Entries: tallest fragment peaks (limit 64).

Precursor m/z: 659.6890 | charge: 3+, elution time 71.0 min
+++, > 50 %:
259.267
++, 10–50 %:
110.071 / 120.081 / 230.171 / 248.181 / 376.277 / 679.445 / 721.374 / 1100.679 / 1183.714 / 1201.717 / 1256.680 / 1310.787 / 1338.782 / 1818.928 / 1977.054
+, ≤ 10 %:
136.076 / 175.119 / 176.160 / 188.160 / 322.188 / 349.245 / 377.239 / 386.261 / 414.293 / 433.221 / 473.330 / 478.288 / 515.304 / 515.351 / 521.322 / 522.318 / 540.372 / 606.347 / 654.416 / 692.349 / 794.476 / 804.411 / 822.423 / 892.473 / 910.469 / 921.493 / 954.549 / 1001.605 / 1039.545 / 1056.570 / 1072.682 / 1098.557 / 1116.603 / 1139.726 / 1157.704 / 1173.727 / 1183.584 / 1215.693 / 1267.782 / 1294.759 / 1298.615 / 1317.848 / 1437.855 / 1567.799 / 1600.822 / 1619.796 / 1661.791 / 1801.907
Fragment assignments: 376.277 y1, 679.445 y3, 794.476 y4, 1056.570 y6, 1256.680 y8, 1600.822 y11, 377.239 b1, 478.288 b2, 606.347 b3, 721.374 b4, 822.423 b5, 921.493 b6, 1183.584 b8, 1298.615 b9, 515.351 y2-NH3, 892.473 y5-NH3, 1039.545 y6-NH3, 804.411 b5-H2O, 349.245 a1, 1977.054 prec, 120.081 imm(F), 230.171 whole tag
Call: [TMT6plex]-FTQDTVFDDFRK[TMT6plex] [0.99]
Molecular formula: C85[13C]8H139N19[15N]2O26
Calculated monoisotopic mass: 1976.0409 Da
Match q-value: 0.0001
Protein match: Uncharacterized oxidoreductase YccK (yccK, P46905)
Location: 217-228
Protein's organism: Bacillus subtilis
Neutral mass: 1976.045 Da

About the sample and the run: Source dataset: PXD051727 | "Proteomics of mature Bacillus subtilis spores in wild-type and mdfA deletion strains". Biological source: Bacillus subtilis PY79. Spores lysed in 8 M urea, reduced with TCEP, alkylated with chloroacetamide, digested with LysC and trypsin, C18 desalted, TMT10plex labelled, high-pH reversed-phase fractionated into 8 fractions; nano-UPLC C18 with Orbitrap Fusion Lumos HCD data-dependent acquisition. Recorded for this sample: strain: PY79; material: mature spores; extract: high pH reversed-phase peptide fraction; fraction: 6. Proteolytic enzyme: trypsin.